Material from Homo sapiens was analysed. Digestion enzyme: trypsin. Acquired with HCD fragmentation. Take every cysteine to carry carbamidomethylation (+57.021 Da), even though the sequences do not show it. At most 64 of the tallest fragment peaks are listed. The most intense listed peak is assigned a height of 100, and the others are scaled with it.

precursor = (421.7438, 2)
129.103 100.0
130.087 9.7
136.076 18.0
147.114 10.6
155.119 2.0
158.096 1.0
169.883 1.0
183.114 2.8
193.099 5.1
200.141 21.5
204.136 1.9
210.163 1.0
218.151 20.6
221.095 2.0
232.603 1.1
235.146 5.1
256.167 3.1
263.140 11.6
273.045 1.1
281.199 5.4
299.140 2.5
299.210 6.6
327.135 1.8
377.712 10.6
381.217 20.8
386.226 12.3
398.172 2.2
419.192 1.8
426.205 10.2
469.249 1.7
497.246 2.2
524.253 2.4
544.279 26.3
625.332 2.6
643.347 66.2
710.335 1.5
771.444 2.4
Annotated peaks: 147.114: y(1) | 218.151: y(2) | 381.217: y(3) | 544.279: y(4) | 643.347: y(5) | 771.444: y(6) | 386.226: y(6)++ | 200.141: b(2) | 299.210: b(3) | 625.332: b(5) | 129.103: y(1)-H2O | 130.087: y(1)-NH3 | 377.712: y(6)-NH3++ | 183.114: b(2)-NH3 | 281.199: b(3)-H2O | 235.146: internal VY-CO | 263.140: internal VY | 299.140: internal YY-CO | 327.135: internal YY | 398.172: internal YYA | 426.205: internal VYY | 136.076: Imm-Y
Call: AKVYYAK (confidence 99%)
Modified residues: none | Error: +3.9 ppm | Explained intensity: 93% | Bonds covered: 6 of 6 | From protein: Uracil phosphoribosyltransferase homolog (UPRT, Q96BW1) | Species: Homo sapiens | Neutral mass: 841.473 Da | Order not shown by the fragments: none